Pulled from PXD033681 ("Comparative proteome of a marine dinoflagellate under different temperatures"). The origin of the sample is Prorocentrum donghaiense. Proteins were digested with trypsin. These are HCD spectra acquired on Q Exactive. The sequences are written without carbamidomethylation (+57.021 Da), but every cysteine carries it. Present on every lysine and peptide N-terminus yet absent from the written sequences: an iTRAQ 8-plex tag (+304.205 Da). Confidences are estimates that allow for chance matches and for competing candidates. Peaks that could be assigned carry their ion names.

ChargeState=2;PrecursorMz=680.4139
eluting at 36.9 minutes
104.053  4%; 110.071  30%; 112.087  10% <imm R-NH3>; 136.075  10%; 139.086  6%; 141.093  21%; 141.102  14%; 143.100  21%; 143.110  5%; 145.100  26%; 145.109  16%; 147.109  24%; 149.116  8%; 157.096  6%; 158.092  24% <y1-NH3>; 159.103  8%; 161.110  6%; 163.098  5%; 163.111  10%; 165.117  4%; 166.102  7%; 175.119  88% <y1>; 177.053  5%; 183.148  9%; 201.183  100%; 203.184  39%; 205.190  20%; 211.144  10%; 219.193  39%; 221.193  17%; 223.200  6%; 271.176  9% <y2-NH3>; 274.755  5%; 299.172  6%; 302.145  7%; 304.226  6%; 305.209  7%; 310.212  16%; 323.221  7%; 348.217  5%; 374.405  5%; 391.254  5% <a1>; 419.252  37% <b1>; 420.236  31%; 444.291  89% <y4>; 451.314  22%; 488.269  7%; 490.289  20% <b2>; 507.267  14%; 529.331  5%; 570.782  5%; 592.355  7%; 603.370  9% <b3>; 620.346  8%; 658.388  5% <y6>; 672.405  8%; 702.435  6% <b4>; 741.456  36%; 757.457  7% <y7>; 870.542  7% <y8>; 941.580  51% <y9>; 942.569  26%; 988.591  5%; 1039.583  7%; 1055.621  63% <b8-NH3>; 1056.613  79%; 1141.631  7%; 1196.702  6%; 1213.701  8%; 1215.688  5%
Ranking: {"NALVVDGVIR": "98%"}
Molecular formula: C53[13C]7H106N17[15N]O17
Mass error: -4.1 ppm
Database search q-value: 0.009
Neutral mass: 1358.813 Da